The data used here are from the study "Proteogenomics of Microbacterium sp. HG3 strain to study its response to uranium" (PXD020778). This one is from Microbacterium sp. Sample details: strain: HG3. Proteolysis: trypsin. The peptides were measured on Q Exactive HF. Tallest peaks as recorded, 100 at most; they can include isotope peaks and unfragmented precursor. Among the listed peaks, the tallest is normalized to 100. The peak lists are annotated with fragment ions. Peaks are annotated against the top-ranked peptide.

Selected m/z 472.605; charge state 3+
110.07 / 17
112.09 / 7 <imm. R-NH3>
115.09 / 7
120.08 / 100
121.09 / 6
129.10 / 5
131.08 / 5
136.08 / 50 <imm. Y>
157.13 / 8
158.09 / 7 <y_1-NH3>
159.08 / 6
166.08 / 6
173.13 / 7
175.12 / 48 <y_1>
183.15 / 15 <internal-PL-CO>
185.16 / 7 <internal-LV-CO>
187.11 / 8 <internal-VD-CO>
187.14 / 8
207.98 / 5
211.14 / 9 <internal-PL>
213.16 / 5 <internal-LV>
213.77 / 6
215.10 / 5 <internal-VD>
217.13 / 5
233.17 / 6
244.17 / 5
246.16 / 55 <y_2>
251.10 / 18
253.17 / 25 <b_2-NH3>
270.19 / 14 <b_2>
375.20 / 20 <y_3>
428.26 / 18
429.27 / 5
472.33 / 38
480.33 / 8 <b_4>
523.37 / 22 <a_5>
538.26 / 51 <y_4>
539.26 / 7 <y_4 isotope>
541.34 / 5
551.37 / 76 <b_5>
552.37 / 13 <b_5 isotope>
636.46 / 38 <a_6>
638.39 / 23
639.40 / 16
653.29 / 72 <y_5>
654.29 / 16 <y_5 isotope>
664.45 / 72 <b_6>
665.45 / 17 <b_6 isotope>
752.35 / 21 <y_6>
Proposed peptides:
  IRPLALVDYEAR - near certain
Molecular formula: C64H106N18O18
Monoisotopic mass: 1414.7932 Da
Intensity explained: 68%
Cleavages seen: 9 of 11
Neutral mass: 1414.793 Da